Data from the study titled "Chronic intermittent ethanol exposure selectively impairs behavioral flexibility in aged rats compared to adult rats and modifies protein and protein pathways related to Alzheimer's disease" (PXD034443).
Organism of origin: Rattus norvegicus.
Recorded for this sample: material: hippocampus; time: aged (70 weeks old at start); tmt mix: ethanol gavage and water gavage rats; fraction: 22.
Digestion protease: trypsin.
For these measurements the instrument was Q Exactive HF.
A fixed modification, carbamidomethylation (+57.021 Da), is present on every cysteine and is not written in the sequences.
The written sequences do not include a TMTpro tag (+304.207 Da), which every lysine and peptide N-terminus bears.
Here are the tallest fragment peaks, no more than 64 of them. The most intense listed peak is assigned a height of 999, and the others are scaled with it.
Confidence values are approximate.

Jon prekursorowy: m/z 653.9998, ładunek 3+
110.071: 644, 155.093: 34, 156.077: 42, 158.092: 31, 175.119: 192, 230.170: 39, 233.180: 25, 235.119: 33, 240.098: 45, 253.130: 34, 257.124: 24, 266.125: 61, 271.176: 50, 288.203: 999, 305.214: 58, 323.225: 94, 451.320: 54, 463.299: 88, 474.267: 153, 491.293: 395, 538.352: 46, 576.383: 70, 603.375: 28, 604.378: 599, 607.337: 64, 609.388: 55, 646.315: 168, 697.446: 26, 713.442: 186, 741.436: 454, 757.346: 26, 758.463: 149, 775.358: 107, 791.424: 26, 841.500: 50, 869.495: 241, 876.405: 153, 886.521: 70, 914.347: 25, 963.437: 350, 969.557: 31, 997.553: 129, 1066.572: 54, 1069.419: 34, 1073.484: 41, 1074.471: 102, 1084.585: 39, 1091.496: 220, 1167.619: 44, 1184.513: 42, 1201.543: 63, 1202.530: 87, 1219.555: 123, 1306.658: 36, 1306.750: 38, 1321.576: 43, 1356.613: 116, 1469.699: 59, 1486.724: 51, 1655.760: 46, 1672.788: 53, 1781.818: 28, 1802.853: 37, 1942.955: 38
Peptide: WIHQQSTEGDADIR
Reliability: high
Elemental formula: C78[13C]7H131N23[15N]2O28; Intensity explained: 84%; Backbone bonds with an ion: 11 of 13; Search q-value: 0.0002; Order not shown by the fragments: G9-D10, A11-D12
Matched peaks: y1 175.12, y2 288.20, y4 474.27, y6 646.32, y7 775.36, y8 876.41, y9 963.44, y10 1091.50, y11 1219.56, y12 1356.61, y13 1469.70, b1 491.29, b2 604.38, b3 741.44, b4 869.50, b5 997.55, b6 1084.59, b10 1486.72, b12 1672.79, y1-17 158.09, y2-17 271.18, y7-18 757.35, y10-18 1073.48, y10-17 1074.47, y11-18 1201.54, y11-17 1202.53, b6-18 1066.57, b7-18 1167.62, b12-17 1655.76, a1 463.30, a2 576.38, a3 713.44, a4 841.50, a5 969.56, internal-QQ 257.12, internal-HQ 266.13, imm(H) 110.07, intact tag 305.21